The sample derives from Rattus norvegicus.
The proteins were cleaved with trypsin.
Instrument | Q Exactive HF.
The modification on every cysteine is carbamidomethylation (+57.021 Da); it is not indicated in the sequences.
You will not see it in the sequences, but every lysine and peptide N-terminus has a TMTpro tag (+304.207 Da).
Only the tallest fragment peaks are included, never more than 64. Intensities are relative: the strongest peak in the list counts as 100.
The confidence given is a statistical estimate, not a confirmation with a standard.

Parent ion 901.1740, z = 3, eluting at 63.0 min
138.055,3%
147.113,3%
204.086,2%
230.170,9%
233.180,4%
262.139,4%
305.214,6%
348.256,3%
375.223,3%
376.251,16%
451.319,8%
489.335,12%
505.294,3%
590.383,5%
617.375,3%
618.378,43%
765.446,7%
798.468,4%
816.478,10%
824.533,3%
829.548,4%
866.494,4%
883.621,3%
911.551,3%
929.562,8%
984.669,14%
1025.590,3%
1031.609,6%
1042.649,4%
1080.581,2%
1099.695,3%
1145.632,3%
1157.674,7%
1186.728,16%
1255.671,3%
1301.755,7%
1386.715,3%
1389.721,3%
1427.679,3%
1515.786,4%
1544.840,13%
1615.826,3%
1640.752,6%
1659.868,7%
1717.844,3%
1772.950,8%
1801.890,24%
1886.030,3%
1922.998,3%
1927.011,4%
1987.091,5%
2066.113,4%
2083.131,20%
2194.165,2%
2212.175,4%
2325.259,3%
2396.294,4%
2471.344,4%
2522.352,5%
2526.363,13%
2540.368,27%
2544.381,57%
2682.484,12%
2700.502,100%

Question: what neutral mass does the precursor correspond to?
Multiplying (m/z − 1.00728) by 3 gives a neutral mass of 2700.500 Da.

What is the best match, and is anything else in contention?
ALEPTILDNEDSDTKK (confidence 99%)

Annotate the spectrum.
305.214: cleaved tag, 348.256: a1, 376.251: b1, 451.319: y1, 489.335: b2, 590.383: a3, 618.378: b3, 798.468: b5-H2O, 816.478: b5, 883.621: y2, 911.551: b6-H2O, 929.562: b6, 984.669: y3, 1042.649: b7, 1099.695: y4, 1157.674: b8, 1186.728: y5, 1301.755: y6, 1515.786: b11, 1544.840: y8, 1659.868: y9, 1717.844: b13, 1772.950: y10, 1886.030: y11, 1987.091: y12, 2066.113: y13-H2O

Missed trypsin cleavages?
1: after K15.

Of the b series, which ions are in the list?
b1, b2, b3, b5, b6, b7, b8, b11 and b13.